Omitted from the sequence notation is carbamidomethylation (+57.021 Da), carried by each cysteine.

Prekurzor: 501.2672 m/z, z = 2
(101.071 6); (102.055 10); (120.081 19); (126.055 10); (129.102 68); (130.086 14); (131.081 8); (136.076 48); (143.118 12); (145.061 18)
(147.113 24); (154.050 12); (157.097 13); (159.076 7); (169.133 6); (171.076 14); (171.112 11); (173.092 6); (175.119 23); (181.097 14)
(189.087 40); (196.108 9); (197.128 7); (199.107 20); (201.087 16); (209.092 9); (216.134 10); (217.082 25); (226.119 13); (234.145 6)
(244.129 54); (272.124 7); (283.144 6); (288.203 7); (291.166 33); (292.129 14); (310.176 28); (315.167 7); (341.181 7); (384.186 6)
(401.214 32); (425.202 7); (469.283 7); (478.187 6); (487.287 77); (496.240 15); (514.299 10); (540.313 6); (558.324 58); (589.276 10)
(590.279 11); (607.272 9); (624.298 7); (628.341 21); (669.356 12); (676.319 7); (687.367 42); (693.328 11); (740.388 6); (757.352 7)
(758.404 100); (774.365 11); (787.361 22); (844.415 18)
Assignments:
mz,ion
147.113,y1 +K
234.145,y2 +S
291.166,y3 +G
487.287,y5 +PV
558.324,y6 +A
687.367,y7 +E
758.404,y8 +A
145.061,b2 +SG
244.129,b3 +V
315.167,b4 +A
129.102,y1-H2O
130.086,y1-NH3
540.313,y6-H2O
669.356,y7-H2O
740.388,y8-H2O
226.119,b3-H2O
216.134,a3
143.118,VA-CO internal
157.097,GV internal
169.133,PV-CO internal
171.112,VA internal
173.092,AE-CO internal
197.128,PV internal
201.087,AE internal
272.124,AEA internal
341.181,PVGS internal
102.055,immonium E
Top hit: SGVAEAPVGSK, 99%
Monoisotopic mass: 1000.5189 Da; Matched intensity: 55%; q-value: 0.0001; Residues whose order the peaks leave open: S1-G2, P7-V8

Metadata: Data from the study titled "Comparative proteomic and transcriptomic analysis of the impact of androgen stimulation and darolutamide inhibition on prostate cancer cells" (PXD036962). Species sampled: Homo sapiens. Sample details: strain: VCaP; material: prostate cancer cell line. The digest was prepared with trypsin. Fragmentation by HCD; spectra measured on Q Exactive Plus.